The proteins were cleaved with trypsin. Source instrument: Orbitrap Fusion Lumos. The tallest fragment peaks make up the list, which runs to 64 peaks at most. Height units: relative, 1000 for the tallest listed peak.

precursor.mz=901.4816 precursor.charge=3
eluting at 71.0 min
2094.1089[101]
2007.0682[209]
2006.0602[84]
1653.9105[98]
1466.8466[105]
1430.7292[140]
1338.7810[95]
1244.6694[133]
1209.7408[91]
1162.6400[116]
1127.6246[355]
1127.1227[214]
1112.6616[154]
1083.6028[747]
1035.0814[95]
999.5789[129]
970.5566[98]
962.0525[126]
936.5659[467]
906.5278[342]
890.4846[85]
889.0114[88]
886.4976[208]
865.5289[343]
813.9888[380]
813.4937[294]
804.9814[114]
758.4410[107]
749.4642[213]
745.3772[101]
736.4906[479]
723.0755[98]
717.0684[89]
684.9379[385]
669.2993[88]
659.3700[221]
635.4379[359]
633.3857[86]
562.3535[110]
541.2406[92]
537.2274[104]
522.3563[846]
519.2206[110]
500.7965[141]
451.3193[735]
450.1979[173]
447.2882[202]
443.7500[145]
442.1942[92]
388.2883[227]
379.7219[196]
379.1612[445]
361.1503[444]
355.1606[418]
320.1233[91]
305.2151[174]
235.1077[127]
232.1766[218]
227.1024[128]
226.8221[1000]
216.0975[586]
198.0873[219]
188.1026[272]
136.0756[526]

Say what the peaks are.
[(136.08, "immonium Y"), (188.10, "a_2"), (198.09, "b_2-H2O"), (216.10, "b_2"), (227.10, "internal-PE"), (235.11, "internal-YA"), (305.22, "cleaved tag"), (355.16, "internal-PEQ"), (361.15, "b_3-H2O"), (379.16, "b_3"), (442.19, "internal-SPEQ"), (450.20, "b_4"), (451.32, "y_1"), (519.22, "b_5-H2O"), (522.36, "y_2"), (537.23, "b_5"), (541.24, "internal-PEQW"), (562.35, "internal-EK(+304.21)"), (633.39, "internal-EK(+304.21)A"), (635.44, "y_3"), (669.30, "internal-PEQWQ"), (684.94, "y_7++"), (736.49, "y_4"), (749.46, "y_8++"), (804.98, "y_9-NH3++"), (813.49, "y_9++"), (813.99, "y_9++ 13C"), (865.53, "y_5"), (906.53, "y_10++"), (936.57, "y_6"), (962.05, "y_11-NH3++"), (970.56, "y_11++"), (1035.08, "y_12++"), (1083.60, "y_13++"), (1127.12, "y_14++"), (1127.62, "y_14++ 13C"), (1162.64, "y_15++")]

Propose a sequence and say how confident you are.
NTYASPEQWQEK(+304.21)AETLAK(+304.21) (0.99)

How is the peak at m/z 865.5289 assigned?
That's y_5 at m/z 865.5289, in other words the last 5 residues (ETLAK), charge 1+.

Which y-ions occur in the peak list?
y1, y2, y3, y4, y5, y6, y7, y8, y9, y10, y11, y12, y13, y14 and y15.

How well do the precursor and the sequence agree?
+0.8 ppm, based on a calculated m/z of 901.4809.